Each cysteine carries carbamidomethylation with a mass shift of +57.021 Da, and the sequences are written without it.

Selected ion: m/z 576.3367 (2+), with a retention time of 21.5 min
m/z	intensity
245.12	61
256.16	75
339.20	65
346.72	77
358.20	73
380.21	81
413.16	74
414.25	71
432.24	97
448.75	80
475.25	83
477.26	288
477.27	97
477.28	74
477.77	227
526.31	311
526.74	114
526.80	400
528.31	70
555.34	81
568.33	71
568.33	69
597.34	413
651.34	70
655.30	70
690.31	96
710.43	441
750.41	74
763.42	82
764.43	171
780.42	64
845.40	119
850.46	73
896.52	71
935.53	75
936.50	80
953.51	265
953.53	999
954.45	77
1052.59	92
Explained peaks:
  526.31 y4
  597.34 y5 +A
  710.43 y6 +I
  896.52 y7 +W
  448.75 y7^2+
  953.53 y8 +G
  477.27 y8^2+
  1052.59 y9 +V
  526.80 y9^2+
  256.16 b3 +VVG
  763.42 b7
  936.50 y8-NH3
Proposed sequence: VVGWIAHNKK (prob. 99%)
Precursor error: -2.0 ppm
Cleavages seen: 7 of 9
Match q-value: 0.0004
Protein: Methionine aminopeptidase (NEF87_004454, A0ABY6I018)
Taxon: Candidatus Lokiarchaeum
Residues whose order the peaks leave open: N8-K10

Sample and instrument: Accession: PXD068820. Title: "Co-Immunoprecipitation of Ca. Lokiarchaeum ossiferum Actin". Species: Candidatus Lokiarchaeum ossiferum. Recorded for this sample: material: formaldehyde-crosslinked cell lysate; treatment: IgG beads (control); extract: immunoprecipitation, on-bead digest. Proteins were subjected to digestion with trypsin. Instrument | timsTOF HT.